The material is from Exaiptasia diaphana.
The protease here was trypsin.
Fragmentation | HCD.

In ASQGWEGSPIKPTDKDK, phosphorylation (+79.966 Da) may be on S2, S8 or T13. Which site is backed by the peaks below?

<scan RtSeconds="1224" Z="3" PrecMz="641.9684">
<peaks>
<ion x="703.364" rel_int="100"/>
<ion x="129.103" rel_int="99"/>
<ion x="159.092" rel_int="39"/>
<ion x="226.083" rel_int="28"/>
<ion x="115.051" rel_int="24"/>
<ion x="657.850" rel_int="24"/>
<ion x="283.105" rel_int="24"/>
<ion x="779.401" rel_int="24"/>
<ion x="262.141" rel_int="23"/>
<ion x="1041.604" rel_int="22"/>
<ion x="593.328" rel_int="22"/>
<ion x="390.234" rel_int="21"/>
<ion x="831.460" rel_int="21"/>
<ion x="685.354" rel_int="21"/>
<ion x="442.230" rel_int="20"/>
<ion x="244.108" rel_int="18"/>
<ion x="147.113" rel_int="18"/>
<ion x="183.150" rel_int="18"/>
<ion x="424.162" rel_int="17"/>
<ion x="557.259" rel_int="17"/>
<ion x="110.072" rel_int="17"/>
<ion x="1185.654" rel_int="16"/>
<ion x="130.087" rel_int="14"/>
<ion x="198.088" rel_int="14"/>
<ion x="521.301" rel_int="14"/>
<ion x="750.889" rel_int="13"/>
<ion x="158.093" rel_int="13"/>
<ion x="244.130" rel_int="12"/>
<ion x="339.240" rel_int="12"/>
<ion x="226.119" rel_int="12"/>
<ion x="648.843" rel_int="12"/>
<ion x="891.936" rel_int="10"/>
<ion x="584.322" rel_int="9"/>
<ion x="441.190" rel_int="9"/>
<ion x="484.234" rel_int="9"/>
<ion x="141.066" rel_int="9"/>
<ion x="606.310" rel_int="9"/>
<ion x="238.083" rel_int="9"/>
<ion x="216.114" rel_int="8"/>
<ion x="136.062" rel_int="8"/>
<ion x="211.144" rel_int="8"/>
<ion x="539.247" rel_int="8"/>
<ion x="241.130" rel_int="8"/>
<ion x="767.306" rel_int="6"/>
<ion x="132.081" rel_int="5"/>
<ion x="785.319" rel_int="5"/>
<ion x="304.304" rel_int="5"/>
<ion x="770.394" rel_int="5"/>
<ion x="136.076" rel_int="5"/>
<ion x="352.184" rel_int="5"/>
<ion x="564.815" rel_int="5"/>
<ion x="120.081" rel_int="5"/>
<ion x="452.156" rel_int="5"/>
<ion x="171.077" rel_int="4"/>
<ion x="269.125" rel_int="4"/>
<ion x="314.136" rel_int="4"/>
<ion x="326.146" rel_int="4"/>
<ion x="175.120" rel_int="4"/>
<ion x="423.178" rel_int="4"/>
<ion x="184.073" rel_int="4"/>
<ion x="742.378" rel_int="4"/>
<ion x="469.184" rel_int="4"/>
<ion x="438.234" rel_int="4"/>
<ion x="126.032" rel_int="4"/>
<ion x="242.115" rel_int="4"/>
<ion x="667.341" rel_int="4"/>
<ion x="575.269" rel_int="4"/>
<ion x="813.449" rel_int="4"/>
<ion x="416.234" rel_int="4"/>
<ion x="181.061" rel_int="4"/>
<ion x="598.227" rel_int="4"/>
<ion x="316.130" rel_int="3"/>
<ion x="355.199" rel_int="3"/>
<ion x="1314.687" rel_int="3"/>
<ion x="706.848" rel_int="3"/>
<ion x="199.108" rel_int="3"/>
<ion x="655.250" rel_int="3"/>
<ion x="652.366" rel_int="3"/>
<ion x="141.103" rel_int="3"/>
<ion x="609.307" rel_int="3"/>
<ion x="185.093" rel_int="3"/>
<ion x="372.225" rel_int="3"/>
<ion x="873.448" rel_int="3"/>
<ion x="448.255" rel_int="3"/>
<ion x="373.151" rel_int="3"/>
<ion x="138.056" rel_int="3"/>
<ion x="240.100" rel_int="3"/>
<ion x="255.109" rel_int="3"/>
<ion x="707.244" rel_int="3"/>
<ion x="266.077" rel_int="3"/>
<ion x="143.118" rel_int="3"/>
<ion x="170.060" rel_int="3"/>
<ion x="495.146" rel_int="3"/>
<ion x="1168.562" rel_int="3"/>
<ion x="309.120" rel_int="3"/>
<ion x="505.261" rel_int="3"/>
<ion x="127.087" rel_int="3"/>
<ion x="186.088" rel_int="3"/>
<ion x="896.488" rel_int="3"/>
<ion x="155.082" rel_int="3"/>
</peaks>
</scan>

The modified residue is S2: AS(+79.97)QGWEGSPIKPTDKDK. When tested against y11 2+ at 593.328, y12 2+ at 657.850 and y14 2+ at 779.401, the placement at S2 holds and the placement at S8 does not. Evidence: y12 2+ at 657.850, y6 at 703.364 and y14 2+ at 779.401. Fits S2. Does not fit T13.

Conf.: very high
Explained peaks: 129.103 = y1-H2O | 130.087 = y1-NH3 | 141.066 = b2-H3PO4 | 147.113 = y1 | 158.093 = internal QG-CO | 159.092 = imm W | 183.150 = internal PI-CO | 185.093 = internal SP | 186.088 = internal QG | 199.108 = internal PT | 211.144 = internal PI | 216.114 = internal GW-CO | 242.115 = internal GSP | 244.108 = internal GW | 244.130 = y2-H2O | 262.141 = y2 | 269.125 = b3-H3PO4 | 314.136 = internal PTD | 316.130 = internal WE | 326.146 = b4-H3PO4 | 339.240 = internal PIK | 352.184 = y6 2+ | 355.199 = internal GSPI | 372.225 = y3-H2O | 373.151 = internal GWE | 390.234 = y3 | 416.234 = y7 2+ | 442.230 = internal KPTD | 505.261 = y4 | 521.301 = y9 2+ | 557.259 = internal PTDKD | 564.815 = y10 2+ | 584.322 = y11-H2O 2+ | 593.328 = y11 2+ | 606.310 = y5 | 609.307 = parent-H3PO4 3+ | 648.843 = y12-H2O 2+ | 652.366 = internal PIKPTD | 657.850 = y12 2+ | 685.354 = y6-H2O | 703.364 = y6 | 742.378 = y13-NH3 2+ | 750.889 = y13 2+ | 770.394 = y14-H2O 2+ | 779.401 = y14 2+ | 785.319 = b8-H3PO4 | 813.449 = y7-H2O | 831.460 = y7 | 1041.604 = y9 | 1185.654 = y11 | 1314.687 = y12